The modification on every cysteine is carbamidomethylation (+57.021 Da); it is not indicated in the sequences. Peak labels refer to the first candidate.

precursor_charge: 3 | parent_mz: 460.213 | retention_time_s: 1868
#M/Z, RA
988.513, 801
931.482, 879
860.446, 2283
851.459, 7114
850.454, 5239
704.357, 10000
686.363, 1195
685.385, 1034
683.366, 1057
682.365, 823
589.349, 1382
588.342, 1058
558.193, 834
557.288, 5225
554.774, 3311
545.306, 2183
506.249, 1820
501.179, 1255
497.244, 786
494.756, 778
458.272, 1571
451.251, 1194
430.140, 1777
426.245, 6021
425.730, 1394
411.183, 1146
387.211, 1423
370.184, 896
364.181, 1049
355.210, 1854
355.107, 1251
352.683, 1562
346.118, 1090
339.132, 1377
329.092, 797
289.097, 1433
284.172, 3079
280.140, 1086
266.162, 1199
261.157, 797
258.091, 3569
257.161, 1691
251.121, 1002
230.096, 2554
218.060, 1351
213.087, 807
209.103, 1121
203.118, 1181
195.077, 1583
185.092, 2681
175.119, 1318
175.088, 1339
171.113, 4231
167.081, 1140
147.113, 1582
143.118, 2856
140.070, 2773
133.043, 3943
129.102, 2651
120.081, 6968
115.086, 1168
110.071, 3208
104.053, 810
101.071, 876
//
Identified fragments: 147.113 is y1 | 284.172 is y2 | 355.210 is y3 | 426.245 is y4 | 557.288 is y5 | 704.357 is y6 | 352.683 is y6²⁺ | 860.446 is y8 | 931.482 is y9 | 988.513 is y10 | 494.756 is y10²⁺ | 129.102 is y1-H2O | 266.162 is y2-H2O | 213.087 is b2-H2O | 430.140 is b4-H2O | 501.179 is b5-H2O | 558.193 is b6-H2O | 280.140 is internal AAH | 289.097 is internal CGA | 346.118 is internal CGAG | 411.183 is internal MAAH | 104.053 is Imm-M | 110.071 is Imm-H | 120.081 is Imm-F | 133.043 is Imm-C(cam)
Sequence: ETCGAGVFMAAHK
Estimated confidence: very strong
Share of listed intensity explained: 47% | Bonds covered: 9 of 12 | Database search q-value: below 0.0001 | Source protein: Ribosomal-ubiquitin protein RPS27A (RPS27A, A0A125YIT7) | Location: 124-136 | Organism: Toxoplasma gondii | Observed mass: 1377.617 Da | Stretches of unproven order: E1-C3, G6-V7
Looks chimeric with: VAVPCPAHSPVSR [z=3] - 171.113 is b2 | 175.119 is y1 | 458.272 is y4 | 545.306 is y5 | 682.365 is y6 | 850.454 is y8

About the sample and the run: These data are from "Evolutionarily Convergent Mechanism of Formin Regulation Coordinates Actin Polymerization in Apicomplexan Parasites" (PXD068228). The sample comes from Toxoplasma gondii ME49. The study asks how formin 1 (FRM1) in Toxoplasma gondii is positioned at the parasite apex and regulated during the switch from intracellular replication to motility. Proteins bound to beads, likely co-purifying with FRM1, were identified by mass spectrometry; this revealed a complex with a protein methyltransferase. Recorded for this sample: strain: ME49; extract: in-gel tryptic digest. Proteolysis: trypsin. Note that the instrument was Orbitrap Eclipse.